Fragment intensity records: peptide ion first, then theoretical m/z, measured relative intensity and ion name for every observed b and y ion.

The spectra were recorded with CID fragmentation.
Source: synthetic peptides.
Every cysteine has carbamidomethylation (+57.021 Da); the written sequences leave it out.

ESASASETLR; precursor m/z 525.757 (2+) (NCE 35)
921.464	1 "y9+",
876.395	1 "b9+",
834.432	9 "y8+",
763.394	15 "y7+",
763.310	15 "b8+",
676.362	33 "y6+",
662.263	1 "b7+",
605.325	100 "y5+",
533.220	1 "b6+",
518.293	24 "y4+",
461.235	2 "y9++",
446.188	5 "b5+",
417.719	10 "y8++",
389.251	30 "y3+",
382.201	10 "y7++",
375.151	4 "b4+",
288.203	13 "y2+",
288.119	13 "b3+",
217.082	3 "b2+",
175.119	9 "y1+"

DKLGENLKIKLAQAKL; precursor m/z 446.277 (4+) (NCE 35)
1012.688	1 "y9+",
1011.583	1 "b9+",
898.499	1 "b8+",
884.593	1 "y8+",
771.509	2 "y7+",
770.404	2 "b7+",
769.985	1 "y14++",
726.433	1 "b13++",
713.443	20 "y13++",
684.932	3 "y12++",
662.403	3 "b12++",
657.320	6 "b6+",
643.414	5 "y6+",
626.885	2 "b11++",
620.411	7 "y11++",
570.343	5 "b10++",
543.277	4 "b5+",
530.330	9 "y5+",
513.659	100 "y14+++",
508.303	9 "b14+++",
506.848	10 "y9++",
475.964	47 "y13+++",
459.293	4 "y4+",
456.957	1 "y12+++",
449.753	1 "b8++",
441.938	1 "b12+++",
418.259	68 "b11+++",
414.235	16 "b4+",
413.943	16 "y11+++",
386.258	5 "y7++",
385.706	2 "b7++",
380.564	11 "b10+++",
375.929	4 "y10+++",
357.213	5 "b3+",
338.234	3 "y9+++",
331.234	4 "y3+",
329.164	2 "b6++",
322.211	5 "y6++",
300.171	2 "b8+++",
295.536	1 "y8+++",
272.142	1 "b5++",
265.668	1 "y5++",
260.197	3 "y2+",
257.841	1 "y7+++",
244.129	7 "b2+",
230.150	1 "y4++",
179.110	1 "b3++",
166.121	1 "y3++",
132.102	3 "y1+"

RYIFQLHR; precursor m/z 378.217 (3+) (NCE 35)
976.536	1 "y7+",
821.467	7 "b6+",
708.383	20 "b5+",
700.389	2 "y5+",
580.324	49 "b4+",
553.320	32 "y4+",
488.772	11 "y7++",
479.767	9 "b7++",
433.256	98 "b3+",
425.262	100 "y3+",
411.237	2 "b6++",
407.240	4 "y6++",
354.695	11 "b5++",
350.698	24 "y5++",
320.172	11 "b2+",
312.178	63 "y2+",
290.666	11 "b4++",
277.164	6 "y4++",
217.132	3 "b3++",
213.135	9 "y3++",
175.119	25 "y1+",
160.589	1 "b2++",
156.593	6 "y2++"

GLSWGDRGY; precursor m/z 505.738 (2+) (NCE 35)
840.363	28 "y7+",
829.395	4 "b8+",
772.374	4 "b7+",
753.331	36 "y6+",
616.273	2 "b6+",
567.252	100 "y5+",
510.231	1 "y4+",
501.246	1 "b5+",
477.227	19 "y8++",
444.224	8 "b4+",
420.685	66 "y7++",
415.201	1 "b8++",
395.204	4 "y3+",
386.690	1 "b7++",
377.169	7 "y6++",
284.130	1 "y5++",
258.145	11 "b3+",
239.103	2 "y2+",
182.081	2 "y1+",
171.113	7 "b2+"

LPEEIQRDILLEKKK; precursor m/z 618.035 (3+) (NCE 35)
1577.890	1 "b13+",
1449.795	3 "b12+",
1383.868	1 "y11+",
1320.752	4 "b11+",
1207.668	6 "b10+",
1094.584	11 "b9+",
986.624	2 "y8+",
981.500	18 "b8+",
871.598	18 "y7+",
870.007	96 "y14++",
866.473	2 "b7+",
853.496	100 "b14++",
821.480	47 "y13++",
789.448	15 "b13++",
758.513	22 "y6+",
756.959	23 "y12++",
725.401	16 "b12++",
710.372	3 "b6+",
692.438	20 "y11++",
660.880	4 "b11++",
645.429	22 "y5+",
635.896	10 "y10++",
604.338	16 "b10++",
582.313	11 "b5+",
571.866	6 "y9++",
547.796	43 "b9++",
532.345	16 "y4+",
491.254	23 "b8++",
469.229	6 "b4+",
436.302	10 "y7++",
433.740	3 "b7++",
403.303	8 "y3+",
379.760	4 "y6++",
340.187	4 "b3+",
323.218	3 "y5++",
275.208	5 "y2+",
211.144	4 "b2+",
202.155	1 "y3++"

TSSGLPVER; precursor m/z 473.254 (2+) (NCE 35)
844.452	1 "y8+",
771.388	2 "b8+",
757.420	37 "y7+",
670.388	16 "y6+",
642.346	1 "b7+",
613.367	6 "y5+",
543.277	1 "b6+",
500.283	100 "y4+",
446.225	36 "b5+",
422.730	2 "y8++",
403.230	1 "y3+",
379.214	5 "y7++",
335.698	1 "y6++",
333.140	2 "b4+",
307.187	1 "y5++",
304.162	2 "y2+",
276.119	1 "b3+",
250.645	5 "y4++",
189.087	11 "b2+",
175.119	3 "y1+"

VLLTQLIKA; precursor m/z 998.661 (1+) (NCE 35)
909.613	11 "b8+",
899.592	1 "y8+",
786.508	10 "y7+",
781.518	61 "b7+",
673.424	12 "y6+",
668.434	100 "b6+",
572.377	4 "y5+",
555.350	36 "b5+",
444.318	9 "y4+",
427.292	7 "b4+",
331.234	2 "y3+",
326.244	10 "b3+"

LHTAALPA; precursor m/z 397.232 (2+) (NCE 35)
704.409	3 "b7+",
680.373	1 "y7+",
607.356	100 "b6+",
543.314	3 "y6+",
494.272	7 "b5+",
442.266	1 "y5+",
423.235	1 "b4+",
371.229	1 "y4+",
352.708	48 "b7++",
352.198	2 "b3+",
304.182	1 "b6++",
300.192	8 "y3+",
251.150	2 "b2+",
212.121	1 "b4++",
187.108	69 "y2+"